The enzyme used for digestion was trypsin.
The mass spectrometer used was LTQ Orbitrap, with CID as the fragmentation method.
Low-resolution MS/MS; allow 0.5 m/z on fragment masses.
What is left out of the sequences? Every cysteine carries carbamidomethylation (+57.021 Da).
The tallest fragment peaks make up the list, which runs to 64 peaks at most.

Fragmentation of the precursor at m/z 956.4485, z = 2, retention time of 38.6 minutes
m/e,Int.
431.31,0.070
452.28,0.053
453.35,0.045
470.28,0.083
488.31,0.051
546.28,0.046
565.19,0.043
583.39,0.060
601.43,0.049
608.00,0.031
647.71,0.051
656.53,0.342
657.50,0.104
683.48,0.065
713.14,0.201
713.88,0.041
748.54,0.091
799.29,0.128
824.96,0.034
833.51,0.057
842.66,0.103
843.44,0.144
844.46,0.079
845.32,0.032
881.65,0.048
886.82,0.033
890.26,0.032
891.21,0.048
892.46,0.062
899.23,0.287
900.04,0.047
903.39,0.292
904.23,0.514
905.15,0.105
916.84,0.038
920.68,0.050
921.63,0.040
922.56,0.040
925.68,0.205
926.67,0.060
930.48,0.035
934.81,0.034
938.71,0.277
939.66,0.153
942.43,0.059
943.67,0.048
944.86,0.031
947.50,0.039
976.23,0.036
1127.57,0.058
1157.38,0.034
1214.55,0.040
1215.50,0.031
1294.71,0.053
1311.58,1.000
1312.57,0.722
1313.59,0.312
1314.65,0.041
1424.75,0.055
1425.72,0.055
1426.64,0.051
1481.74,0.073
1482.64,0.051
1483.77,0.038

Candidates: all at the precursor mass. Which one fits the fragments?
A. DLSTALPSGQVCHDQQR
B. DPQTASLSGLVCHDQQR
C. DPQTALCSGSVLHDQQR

Candidate A. Matched ions (b and y): 19 for A, 10 for B and 6 for C.

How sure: very strong, 99%
Annotated peaks:
  431.31 y3
  470.28 b5-H2O
  488.31 b5
  546.28 y4
  583.39 b6-H2O
  601.43 b6
  608.00 y10²⁺
  656.53 y11²⁺
  683.48 y5
  713.14 y12²⁺
  748.54 y13²⁺
  799.29 y14²⁺
  842.66 y15²⁺
  843.44 y6
  844.46 y6 iso1
  899.23 y16²⁺
  942.43 y7
  947.50 p-H2O²⁺
  1127.57 y9
  1214.55 y10
  1215.50 y10 iso1
  1294.71 y11-NH3
  1311.58 y11
  1312.57 y11 iso1
  1424.75 y12
  1425.72 y12 iso1
  1481.74 b14
  1482.64 b14 iso1